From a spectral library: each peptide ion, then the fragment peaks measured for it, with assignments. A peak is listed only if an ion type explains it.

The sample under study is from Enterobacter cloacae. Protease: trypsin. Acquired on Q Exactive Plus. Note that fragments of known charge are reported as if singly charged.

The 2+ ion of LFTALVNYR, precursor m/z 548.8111
(836.463 100) y7
(86.097 75) imm L/I
(120.081 57) imm F
(233.165 54) a2
(664.379 39) y5
(735.416 36) y6
(551.294 30) y4
(261.160 21) b2
(965.522 21) y8-H2O
(452.225 13) y3
(983.530 12) y8
(175.119 9) y1
(185.165 9) int(LV-CO)
(136.076 8) imm Y
(173.092 7) int(TA)
(533.280 7) y4-H2O
(344.196 6) b3-H2O
(145.097 6) int(TA-CO)
(362.208 6) b3
(818.451 5) y7-H2O
(415.234 5) b4-H2O
(286.176 5) int(TAL)
(338.182 4) y2
(435.199 3) y3-NH3
(249.124 3) int(FT)
(155.081 3) int(TA-H2O)
(213.160 3) int(LV)
(321.158 2) y2-NH3
(268.166 2) int(TAL-H2O)
(819.436 2) y7-NH3
(221.129 2) int(FT-CO)
(433.245 2) b4
(231.114 1) int(FT-H2O)
How sure: secure

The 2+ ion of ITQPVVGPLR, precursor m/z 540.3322
(737.468 100) y7
(86.097 33) imm L/I
(101.072 27) imm Q
(442.278 16) y4
(197.129 14) b2-H2O
(84.045 10) imm Q-NH3
(865.530 9) y8
(325.188 9) b3-H2O
(187.145 7) a2
(640.416 6) y6
(175.119 6) y1
(215.140 5) b2
(230.114 4) int(TQ)
(848.501 4) y8-NH3
(129.103 4) int(VG-CO)
(966.575 3) y9
(157.097 3) int(VG)
(720.446 2) y7-NH3
(212.103 2) int(TQ-H2O)
(385.256 2) y3
How sure: secure

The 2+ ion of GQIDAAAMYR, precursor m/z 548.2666
(186.088 100) b2
(797.363 97) y7
(910.447 65) y8
(86.097 62) imm L/I
(682.336 59) y6
(169.061 39) b2-NH3
(136.076 35) imm Y
(611.299 30) y5
(540.262 27) y4
(175.119 24) y1
(84.045 9) imm Q-NH3
(469.224 9) y3
(101.072 8) imm Q
(321.157 8) y2-NH3
(158.093 8) a2
(338.184 6) y2
(201.124 6) int(ID-CO)
(229.119 6) int(ID)
(329.146 5) int(DAAA)
(104.053 5) imm M
(299.172 5) b3
(452.197 4) y3-NH3
(258.109 4) int(DAA)
(300.155 3) int(IDA)
How sure: secure